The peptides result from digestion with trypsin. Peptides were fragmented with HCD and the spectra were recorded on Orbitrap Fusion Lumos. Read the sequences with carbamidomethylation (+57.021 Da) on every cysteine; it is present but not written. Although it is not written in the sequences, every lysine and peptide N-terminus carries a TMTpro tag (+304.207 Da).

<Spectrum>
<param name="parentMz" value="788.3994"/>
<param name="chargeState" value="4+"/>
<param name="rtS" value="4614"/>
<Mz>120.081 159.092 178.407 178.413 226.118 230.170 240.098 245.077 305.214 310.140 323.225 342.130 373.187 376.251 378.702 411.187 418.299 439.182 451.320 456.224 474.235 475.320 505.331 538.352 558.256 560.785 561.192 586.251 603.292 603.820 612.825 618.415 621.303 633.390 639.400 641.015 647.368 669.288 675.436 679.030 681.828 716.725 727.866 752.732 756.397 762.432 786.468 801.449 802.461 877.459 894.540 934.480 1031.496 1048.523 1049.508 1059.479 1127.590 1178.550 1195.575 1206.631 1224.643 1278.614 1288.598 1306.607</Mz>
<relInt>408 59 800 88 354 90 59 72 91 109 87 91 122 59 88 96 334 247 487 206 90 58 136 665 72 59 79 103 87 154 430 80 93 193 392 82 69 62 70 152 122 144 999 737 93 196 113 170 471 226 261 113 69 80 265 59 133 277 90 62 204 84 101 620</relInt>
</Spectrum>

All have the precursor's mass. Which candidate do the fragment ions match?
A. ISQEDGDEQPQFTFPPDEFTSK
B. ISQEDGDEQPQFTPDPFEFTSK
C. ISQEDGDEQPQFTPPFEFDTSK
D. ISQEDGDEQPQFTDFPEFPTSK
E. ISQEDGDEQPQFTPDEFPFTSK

Answer: A
Matching the b and y ions to the spectrum gives 16 for A, 13 for B, 12 for C, 12 for D and 13 for E.

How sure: 90%
Peak annotations: y1 451.32, y2 538.35, y3 639.40, y4 786.47, y7 1127.59, y8 1224.64, y8^2+ 612.83, b1 418.30, b2 505.33, b3 633.39, b4 762.43, b5 877.46, b6 934.48, b7 1049.51, b8 1178.55, b9 1306.61, y8-H2O 1206.63, y8-H2O^2+ 603.82, b7-H2O 1031.50, b9-H2O 1288.60, a9 1278.61, int QP 226.12, int ED 245.08, int PPD 310.14, int PDE 342.13, int PQF 373.19, int PPDE 439.18, int PQFT 474.24, int PPDEF 586.25, int PQFTF 621.30, immonium F 120.08, cleaved tag 305.21